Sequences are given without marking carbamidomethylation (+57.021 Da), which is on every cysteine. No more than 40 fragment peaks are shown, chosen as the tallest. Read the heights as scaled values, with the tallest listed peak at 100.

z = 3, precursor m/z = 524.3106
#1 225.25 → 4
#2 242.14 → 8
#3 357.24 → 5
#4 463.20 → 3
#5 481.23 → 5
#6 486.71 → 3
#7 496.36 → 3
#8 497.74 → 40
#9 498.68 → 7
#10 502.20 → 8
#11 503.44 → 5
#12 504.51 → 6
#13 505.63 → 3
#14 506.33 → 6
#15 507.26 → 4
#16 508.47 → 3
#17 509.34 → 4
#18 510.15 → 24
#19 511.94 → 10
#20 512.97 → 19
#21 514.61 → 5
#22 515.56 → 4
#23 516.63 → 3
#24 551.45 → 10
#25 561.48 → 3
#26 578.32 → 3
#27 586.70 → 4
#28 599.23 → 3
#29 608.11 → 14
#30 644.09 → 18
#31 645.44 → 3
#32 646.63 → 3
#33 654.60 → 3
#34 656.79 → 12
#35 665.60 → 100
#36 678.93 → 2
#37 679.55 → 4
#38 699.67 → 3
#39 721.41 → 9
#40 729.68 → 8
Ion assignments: 551.45 is y9++, 608.11 is y10++, 665.60 is y11++, 242.14 is b2, 656.79 is y11-H2O++ or y11-NH3++
Leading candidate: LQDLVDK(carb)LQTKVK 35%; alternatively LQDLVDKLQTK(carb)VK 25%; alternatively LQDLVDKLQTKVK(carb) 25%
The peaks do not settle the modification site.
From protein: Myosin-4 (Myh4, Q5SX39) | Location: 1868-1880 | Precursor neutral mass: 1569.910 Da

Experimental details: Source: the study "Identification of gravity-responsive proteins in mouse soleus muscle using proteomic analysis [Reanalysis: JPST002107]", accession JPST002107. Sample species: Mus musculus. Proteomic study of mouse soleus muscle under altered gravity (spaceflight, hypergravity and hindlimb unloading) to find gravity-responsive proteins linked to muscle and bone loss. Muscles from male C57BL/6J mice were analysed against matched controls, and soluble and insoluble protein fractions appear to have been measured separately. Sample details: strain: C57BL/6J; material: soleus muscle; treatment: hindlimb unloading. Proteins were proteolysed with trypsin. The data come from LTQ Orbitrap Elite. Fragment masses are of low resolution, good to about 0.5 m/z.